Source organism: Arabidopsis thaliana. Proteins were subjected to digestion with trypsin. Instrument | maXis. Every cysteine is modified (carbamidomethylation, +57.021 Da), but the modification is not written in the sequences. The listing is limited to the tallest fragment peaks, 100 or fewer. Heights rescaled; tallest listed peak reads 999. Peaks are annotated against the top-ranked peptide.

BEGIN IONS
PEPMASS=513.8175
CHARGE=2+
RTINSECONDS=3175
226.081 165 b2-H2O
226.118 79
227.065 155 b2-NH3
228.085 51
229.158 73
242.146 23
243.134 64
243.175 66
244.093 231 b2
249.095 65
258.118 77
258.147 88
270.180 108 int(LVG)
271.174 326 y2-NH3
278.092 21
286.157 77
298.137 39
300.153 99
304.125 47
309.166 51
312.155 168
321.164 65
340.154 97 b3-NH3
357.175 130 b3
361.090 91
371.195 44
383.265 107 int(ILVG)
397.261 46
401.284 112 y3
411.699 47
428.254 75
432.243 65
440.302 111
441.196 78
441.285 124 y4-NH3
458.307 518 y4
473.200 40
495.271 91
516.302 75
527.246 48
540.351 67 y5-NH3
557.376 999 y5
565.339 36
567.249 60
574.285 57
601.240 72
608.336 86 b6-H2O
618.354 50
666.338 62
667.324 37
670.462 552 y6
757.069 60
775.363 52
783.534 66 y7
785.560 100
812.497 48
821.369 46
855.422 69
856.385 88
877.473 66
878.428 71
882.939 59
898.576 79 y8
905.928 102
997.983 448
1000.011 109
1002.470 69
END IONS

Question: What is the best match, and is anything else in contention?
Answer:
* QDILVGLLR (prob. 0.99)

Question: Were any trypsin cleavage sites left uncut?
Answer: Missed cleavages: none.

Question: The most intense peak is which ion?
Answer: m/z 557.376 = y5; the last 5 residues (VGLLR), charge 1+.

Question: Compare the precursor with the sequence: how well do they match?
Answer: Using the theoretical m/z of 513.8189, one obtains an error of -2.8 ppm.

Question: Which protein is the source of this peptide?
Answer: Elongator complex protein 3 (HAG3, Q93ZR1), residues 462 to 470; it is shared, with other genes numbering 1.